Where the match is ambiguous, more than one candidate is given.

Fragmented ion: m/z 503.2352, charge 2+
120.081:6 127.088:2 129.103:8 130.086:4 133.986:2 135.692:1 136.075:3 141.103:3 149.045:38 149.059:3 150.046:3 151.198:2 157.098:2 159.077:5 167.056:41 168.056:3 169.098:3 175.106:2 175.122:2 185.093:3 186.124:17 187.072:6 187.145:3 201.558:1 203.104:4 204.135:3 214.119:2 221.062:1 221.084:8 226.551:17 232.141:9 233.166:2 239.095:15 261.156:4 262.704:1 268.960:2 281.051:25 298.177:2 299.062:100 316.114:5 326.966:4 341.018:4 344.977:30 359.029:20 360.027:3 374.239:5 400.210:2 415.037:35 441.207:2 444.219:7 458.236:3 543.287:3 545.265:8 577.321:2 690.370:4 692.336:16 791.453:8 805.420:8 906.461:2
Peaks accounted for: 175.122 y1 +R; 232.141 y2 +G; 444.219 y4 +PD; 543.287 y5 +V; 690.370 y6 +F; 187.072 b2 +DA; 316.114 b3 +E; 159.077 a2; 120.081 Imm-F
What it could be:
1. DAEFVPDGR [good]
Elemental formula: C43H64N12O16; Calculated monoisotopic mass: 1004.4563 Da; Precursor mass error: -0.5 ppm; Intensity explained: 9%; Observed mass: 1004.456 Da

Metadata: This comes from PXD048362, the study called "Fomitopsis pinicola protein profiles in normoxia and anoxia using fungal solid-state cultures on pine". The sample was prepared from Fomitopsis pinicola. Proteolytic enzyme: trypsin. Measurements were performed with Orbitrap Exploris 480 as the instrument.